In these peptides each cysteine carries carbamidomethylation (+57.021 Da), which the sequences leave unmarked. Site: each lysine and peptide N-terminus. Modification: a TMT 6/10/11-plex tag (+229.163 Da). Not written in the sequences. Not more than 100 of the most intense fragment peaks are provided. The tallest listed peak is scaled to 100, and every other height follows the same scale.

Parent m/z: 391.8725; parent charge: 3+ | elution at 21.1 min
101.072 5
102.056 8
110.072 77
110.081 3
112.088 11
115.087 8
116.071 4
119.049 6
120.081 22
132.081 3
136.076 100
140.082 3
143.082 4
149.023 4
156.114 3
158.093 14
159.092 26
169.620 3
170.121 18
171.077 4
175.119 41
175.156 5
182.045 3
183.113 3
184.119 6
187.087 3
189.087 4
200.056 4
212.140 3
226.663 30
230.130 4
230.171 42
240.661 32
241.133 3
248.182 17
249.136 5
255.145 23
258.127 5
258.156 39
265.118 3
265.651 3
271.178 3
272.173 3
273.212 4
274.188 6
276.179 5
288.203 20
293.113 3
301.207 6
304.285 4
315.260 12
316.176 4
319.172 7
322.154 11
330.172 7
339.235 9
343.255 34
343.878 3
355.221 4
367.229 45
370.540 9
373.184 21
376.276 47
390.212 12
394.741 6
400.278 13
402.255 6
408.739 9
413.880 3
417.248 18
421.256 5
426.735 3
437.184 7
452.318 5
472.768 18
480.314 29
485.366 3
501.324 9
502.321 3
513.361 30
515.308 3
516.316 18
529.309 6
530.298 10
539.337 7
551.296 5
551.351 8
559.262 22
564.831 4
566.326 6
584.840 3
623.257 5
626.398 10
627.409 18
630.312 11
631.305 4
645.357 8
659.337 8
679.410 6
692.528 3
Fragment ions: 110.072 = Imm-H | 112.088 = Imm-R-NH3 | 158.093 = y1-NH3 | 159.092 = Imm-W | 175.119 = y1 | 230.171 = cleaved tag | 240.661 = b2²⁺ | 258.156 = y2-CH4SO | 276.179 = b3²⁺ | 315.260 = a1 | 322.154 = y2 | 343.255 = b1 | 370.540 = prec-CH4SO³⁺ | 373.184 = y3-CH4SO | 426.735 = b5²⁺ | 437.184 = y3 | 452.318 = a2 | 480.314 = b2 | 551.351 = b3 | 559.262 = y4-CH4SO | 623.257 = y4
Candidate sequences:
#1 IHAWDM[Oxidation]R, near certain, 99%
Calculated monoisotopic mass: 1172.5964 Da
Organism: Rattus norvegicus
Observed mass: 1172.596 Da

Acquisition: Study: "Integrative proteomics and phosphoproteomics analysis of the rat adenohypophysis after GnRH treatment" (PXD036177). The sample material stems from Rattus norvegicus. The sample: material: adenohypophysis; multiplexed conditions: negative control and GnRH (gonadorelin) treated. Enzymatic digestion was performed using trypsin. Fragmentation by HCD; spectra measured on Q Exactive HF.